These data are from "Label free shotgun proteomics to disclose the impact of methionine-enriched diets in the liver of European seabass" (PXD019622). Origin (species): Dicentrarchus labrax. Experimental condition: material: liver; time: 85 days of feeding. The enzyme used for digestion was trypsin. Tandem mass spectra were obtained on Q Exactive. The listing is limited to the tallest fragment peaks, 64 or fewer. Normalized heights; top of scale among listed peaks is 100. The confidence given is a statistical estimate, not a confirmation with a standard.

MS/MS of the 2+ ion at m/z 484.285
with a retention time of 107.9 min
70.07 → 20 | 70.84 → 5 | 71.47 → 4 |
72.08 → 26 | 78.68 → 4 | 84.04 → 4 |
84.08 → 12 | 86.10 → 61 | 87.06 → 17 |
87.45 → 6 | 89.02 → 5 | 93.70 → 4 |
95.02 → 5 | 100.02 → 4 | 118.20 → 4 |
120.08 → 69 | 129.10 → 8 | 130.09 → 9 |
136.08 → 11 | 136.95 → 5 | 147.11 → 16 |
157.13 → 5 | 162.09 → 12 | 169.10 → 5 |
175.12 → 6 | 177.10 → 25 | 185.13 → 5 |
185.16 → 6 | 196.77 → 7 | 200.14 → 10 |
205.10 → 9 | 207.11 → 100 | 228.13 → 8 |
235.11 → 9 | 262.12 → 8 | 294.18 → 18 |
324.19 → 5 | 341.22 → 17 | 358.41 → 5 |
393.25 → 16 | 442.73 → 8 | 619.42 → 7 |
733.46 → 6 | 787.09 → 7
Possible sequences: {"SFNLIVFK": 0.99}
PTMs: none
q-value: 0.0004
From protein: carnitine O-palmitoyltransferase (cpt1ab, A0A8C4GLE8)
Location: 469-476
Organism: Dicentrarchus labrax
Ion assignments: 207.11 (a2), 120.08 (Imm-F), 86.10 (Imm-L/I), 72.08 (Imm-V), 294.18 (y2), 341.22 (NLI internal), 87.06 (Imm-N), 147.11 (y1), 393.25 (y3), 84.08 (Imm-K-NH3), 200.14 (NL-CO internal), 130.09 (y1-NH3), 235.11 (b2), 129.10 (y1-H2O), 262.12 (FN internal), 228.13 (NL internal), 619.42 (y5), 733.46 (y6)